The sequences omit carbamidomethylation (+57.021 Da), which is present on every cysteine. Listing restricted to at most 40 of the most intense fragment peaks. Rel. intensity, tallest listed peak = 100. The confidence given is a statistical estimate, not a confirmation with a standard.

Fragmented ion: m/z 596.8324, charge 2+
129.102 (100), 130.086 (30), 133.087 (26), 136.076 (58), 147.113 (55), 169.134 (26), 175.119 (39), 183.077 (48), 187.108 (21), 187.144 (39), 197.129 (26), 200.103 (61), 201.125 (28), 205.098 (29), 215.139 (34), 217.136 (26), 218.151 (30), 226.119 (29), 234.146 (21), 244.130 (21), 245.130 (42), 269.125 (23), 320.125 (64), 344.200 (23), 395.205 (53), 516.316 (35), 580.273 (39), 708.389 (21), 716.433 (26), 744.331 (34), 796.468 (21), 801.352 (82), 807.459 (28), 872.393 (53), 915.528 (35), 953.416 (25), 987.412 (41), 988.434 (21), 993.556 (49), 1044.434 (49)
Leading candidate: AQSVVDYLVAK (prob. 99%)
Monoisotopic mass: 1191.6499 Da
Precursor error: +0.3 ppm
Cleavages seen: 5 of 10
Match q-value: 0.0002
Precursor neutral mass: 1191.650 Da
Order not fixed by the main ion series: A1-Q2, S3-V4, D6-V9
Annotation: y1-H2O = 129.10, y1-NH3 = 130.09, imm(Y) = 136.08, y1 = 147.11, b2-NH3 = 183.08, b2 = 200.10, y2-NH3 = 201.13, y2 = 218.15, b3-H2O = 269.13, y6 = 708.39, y7 = 807.46, y9 = 993.56
Looks chimeric with: FGDAGSFDYGR (2+, m/z 596.26): y1 = 175.12, b2 = 205.10, b3 = 320.13, y3 = 395.21, y6 = 744.33, y7 = 801.35, y8 = 872.39, y9 = 987.41, y10 = 1044.43

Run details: The proteins underwent trypsin digestion. MS/MS on Orbitrap Exploris 240, fragmentation by HCD.